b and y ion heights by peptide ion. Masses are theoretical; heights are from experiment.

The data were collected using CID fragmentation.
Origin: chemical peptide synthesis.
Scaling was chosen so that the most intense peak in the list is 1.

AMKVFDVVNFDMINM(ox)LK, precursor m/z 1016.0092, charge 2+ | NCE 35
331.18:0.036 (b3),
407.23:0.036 (y3),
430.25:0.309 (b4),
521.28:0.218 (y4),
571.27:0.055 (y9^2+),
577.32:0.200 (b5),
620.81:0.036 (y10^2+),
634.36:0.091 (y5),
670.34:0.018 (y11^2+),
692.34:0.364 (b6),
755.88:0.018 (b13^2+),
765.40:0.364 (y6),
791.41:0.400 (b7),
801.39:0.018 (y13^2+),
850.92:0.036 (y14^2+),
880.43:0.909 (y7),
886.41:0.036 (b15^2+),
890.48:0.473 (b8),
914.97:0.400 (y15^2+),
942.96:0.073 (b16^2+),
980.49:0.073 (y16^2+),
1004.52:0.127 (b9),
1027.50:0.200 (y8),
1141.54:1.000 (y9),
1151.59:0.200 (b10),
1240.61:0.873 (y10),
1266.62:0.364 (b11),
1339.67:0.545 (y11),
1397.66:0.073 (b12),
1454.70:0.400 (y12),
1510.74:0.200 (b13),
1601.77:0.563 (y13),
1624.79:0.055 (b14),
1700.84:0.218 (y14),
1771.82:0.036 (b15)

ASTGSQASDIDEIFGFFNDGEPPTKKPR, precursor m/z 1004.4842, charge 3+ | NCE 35
400.27:0.010 (y3),
412.26:0.130 (y7^2+),
505.29:0.110 (y9^2+),
528.36:0.010 (y4),
532.24:0.020 (b6),
603.27:0.030 (b7),
619.83:0.020 (y11^2+),
629.41:0.010 (y5),
690.31:0.010 (b8),
693.36:0.040 (y12^2+),
726.46:0.030 (y6),
766.90:0.010 (y13^2+),
795.41:0.100 (y14^2+),
805.33:0.030 (b9),
823.51:0.090 (y7),
868.94:0.140 (y15^2+),
918.42:0.110 (b10),
925.48:0.080 (y16^2+),
952.56:0.500 (y8),
990.00:0.160 (y17^2+),
1009.58:0.060 (y9),
1033.44:0.020 (b11),
1047.52:0.250 (y18^2+),
1104.06:0.220 (y19^2+),
1161.57:0.300 (y20^2+),
1162.49:0.110 (b12),
1205.09:1.000 (y21^2+),
1238.65:0.010 (y11),
1240.61:0.800 (y22^2+),
1275.57:0.020 (b13),
1304.64:0.190 (y23^2+),
1306.59:0.030 (b25^2+),
1348.15:0.210 (y24^2+),
1370.64:0.010 (b26^2+),
1376.66:0.200 (y25^2+),
1385.72:0.010 (y12),
1419.17:0.010 (b27^2+),
1422.64:0.010 (b14),
1427.19:0.020 (y26^2+)

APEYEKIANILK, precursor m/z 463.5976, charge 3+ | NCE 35
169.10:0.057 (b2),
336.23:0.086 (y6^2+),
400.27:0.029 (y7^2+),
487.32:0.057 (y4),
546.33:0.286 (y9^2+),
558.36:0.143 (y5),
610.85:1.000 (y10^2+),
659.37:0.486 (y11^2+),
671.45:0.057 (y6),
718.34:0.057 (b6)

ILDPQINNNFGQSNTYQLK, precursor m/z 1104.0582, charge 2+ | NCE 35
388.26:0.020 (y3),
551.32:0.030 (y4),
567.31:0.040 (b5),
652.37:0.040 (y5),
680.40:0.080 (b6),
766.41:0.040 (y6),
794.44:0.030 (b7),
853.44:0.120 (y7),
908.48:0.040 (b8),
933.46:1.000 (y16^2+),
981.50:0.040 (y8),
990.97:0.240 (y17^2+),
1022.53:0.060 (b9),
1038.52:0.210 (y9),
1047.52:0.010 (y18^2+),
1169.59:0.070 (b10),
1185.59:0.120 (y10),
1226.62:0.020 (b11),
1299.63:0.090 (y11),
1354.68:0.050 (b12),
1413.68:0.100 (y12),
1441.71:0.020 (b13),
1527.72:0.260 (y13),
1555.75:0.020 (b14),
1640.80:0.080 (y14),
1656.80:0.020 (b15),
1819.86:0.020 (b16),
1947.92:0.020 (b17)

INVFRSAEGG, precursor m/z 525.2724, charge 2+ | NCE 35
228.13:0.630 (b2),
262.10:0.060 (y3),
288.64:0.030 (y6^2+),
315.69:0.010 (b5^2+),
327.20:0.290 (b3),
333.14:0.020 (y4),
359.21:0.020 (b6^2+),
394.72:0.040 (b7^2+),
411.71:0.110 (y8^2+),
420.17:0.080 (y5),
459.25:0.660 (b8^2+),
468.73:0.050 (y9^2+),
474.27:0.100 (b4),
487.76:0.280 (b9^2+),
576.27:0.320 (y6),
630.37:0.130 (b5),
717.40:0.050 (b6),
723.34:0.950 (y7),
788.44:0.300 (b7),
822.41:1.000 (y8),
917.48:0.240 (b8),
936.45:0.170 (y9)

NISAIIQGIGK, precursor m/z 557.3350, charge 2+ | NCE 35
204.13:0.170 (y2),
228.13:0.260 (b2),
315.17:0.030 (b3),
317.22:0.030 (y3),
374.24:0.240 (y4),
386.20:0.050 (b4),
443.77:0.030 (y9^2+),
499.29:0.170 (b5),
500.31:0.120 (y10^2+),
502.30:0.130 (y5),
612.37:0.100 (b6),
615.38:0.210 (y6),
728.47:0.230 (y7),
740.43:0.200 (b7),
797.45:0.030 (b8),
799.50:0.130 (y8),
886.54:1.000 (y9),
910.54:0.360 (b9),
967.56:0.060 (b10)

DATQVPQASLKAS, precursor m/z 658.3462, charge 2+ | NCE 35
288.12:0.030 (b3),
305.18:0.090 (y3),
416.18:0.080 (b4),
418.27:0.060 (y4),
505.30:0.100 (y5),
515.25:0.540 (b5),
565.31:0.200 (y11^2+),
570.31:0.040 (b11^2+),
576.34:0.100 (y6),
600.83:0.020 (y12^2+),
605.82:0.450 (b12^2+),
740.36:0.050 (b7),
801.45:1.000 (y8),
811.39:0.080 (b8),
898.43:0.070 (b9),
900.51:0.180 (y9),
1011.51:0.130 (b10),
1028.57:0.040 (y10),
1129.62:0.010 (y11),
1139.61:0.050 (b11)

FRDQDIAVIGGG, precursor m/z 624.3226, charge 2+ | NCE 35
190.08:0.040 (y3),
303.17:0.260 (y4),
304.18:0.040 (b2),
388.19:0.010 (b6^2+),
402.23:0.080 (y5),
419.20:0.010 (b3),
423.71:0.020 (b7^2+),
473.27:0.510 (y6),
529.79:0.430 (b9^2+),
547.26:0.050 (b4),
550.79:0.020 (y11^2+),
558.30:0.360 (b10^2+),
586.36:0.210 (y7),
662.29:0.040 (b5),
701.38:0.020 (y8),
775.37:0.200 (b6),
846.41:0.210 (b7),
944.47:0.030 (y10),
945.48:1.000 (b8),
1058.56:0.280 (b9),
1115.58:0.010 (b10)